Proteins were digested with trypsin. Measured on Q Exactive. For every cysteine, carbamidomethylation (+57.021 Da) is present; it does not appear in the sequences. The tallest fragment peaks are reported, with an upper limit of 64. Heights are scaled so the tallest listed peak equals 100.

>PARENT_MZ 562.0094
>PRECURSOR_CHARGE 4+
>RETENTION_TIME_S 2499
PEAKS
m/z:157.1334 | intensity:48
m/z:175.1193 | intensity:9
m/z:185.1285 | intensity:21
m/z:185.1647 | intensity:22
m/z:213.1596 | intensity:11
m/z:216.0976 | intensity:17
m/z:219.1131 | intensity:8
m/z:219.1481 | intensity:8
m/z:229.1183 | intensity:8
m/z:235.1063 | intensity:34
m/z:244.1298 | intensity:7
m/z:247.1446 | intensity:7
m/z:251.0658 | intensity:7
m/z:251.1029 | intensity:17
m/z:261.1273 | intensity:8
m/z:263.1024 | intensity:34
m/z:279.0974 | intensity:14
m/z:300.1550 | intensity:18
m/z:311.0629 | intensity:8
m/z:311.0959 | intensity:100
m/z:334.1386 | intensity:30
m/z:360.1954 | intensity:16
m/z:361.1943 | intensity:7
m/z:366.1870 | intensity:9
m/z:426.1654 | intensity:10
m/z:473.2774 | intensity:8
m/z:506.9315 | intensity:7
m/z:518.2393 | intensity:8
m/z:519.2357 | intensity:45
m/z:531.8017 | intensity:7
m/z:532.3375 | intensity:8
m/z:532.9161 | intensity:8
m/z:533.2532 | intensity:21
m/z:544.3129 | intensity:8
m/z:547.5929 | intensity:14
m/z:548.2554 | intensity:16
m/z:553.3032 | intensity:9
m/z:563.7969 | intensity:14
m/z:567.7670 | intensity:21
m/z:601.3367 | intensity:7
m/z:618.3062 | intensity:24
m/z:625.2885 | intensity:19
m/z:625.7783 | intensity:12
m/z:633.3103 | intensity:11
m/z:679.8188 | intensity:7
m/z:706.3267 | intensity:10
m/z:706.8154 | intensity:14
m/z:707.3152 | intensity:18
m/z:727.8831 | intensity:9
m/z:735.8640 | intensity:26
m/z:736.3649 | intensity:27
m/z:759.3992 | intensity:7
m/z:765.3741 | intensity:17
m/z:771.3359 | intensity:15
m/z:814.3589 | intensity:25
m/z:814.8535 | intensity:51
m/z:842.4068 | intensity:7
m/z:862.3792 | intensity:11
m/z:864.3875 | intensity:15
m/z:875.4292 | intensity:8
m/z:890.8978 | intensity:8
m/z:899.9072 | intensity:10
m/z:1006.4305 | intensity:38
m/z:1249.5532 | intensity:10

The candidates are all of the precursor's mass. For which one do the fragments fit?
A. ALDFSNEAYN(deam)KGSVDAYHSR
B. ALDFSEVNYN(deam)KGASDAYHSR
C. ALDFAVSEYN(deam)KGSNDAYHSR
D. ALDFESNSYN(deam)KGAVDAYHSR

The answer is C. The b and y ions that match come to 6 for A, 5 for B, 14 for C and 6 for D.

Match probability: 0.98
Matched peaks:
a2: 157.13
y1: 175.12
b2: 185.13
b3: 300.16
internal-DFA: 334.14
y10++: 567.77
y11++: 625.29
y5: 633.31
y12++: 706.82
y12++ 13C: 707.32
y13++: 771.34
y14++: 814.85
y7: 862.38
y15++: 864.39
y16-H2O++: 890.90
y16++: 899.91
y9: 1006.43
y11: 1249.55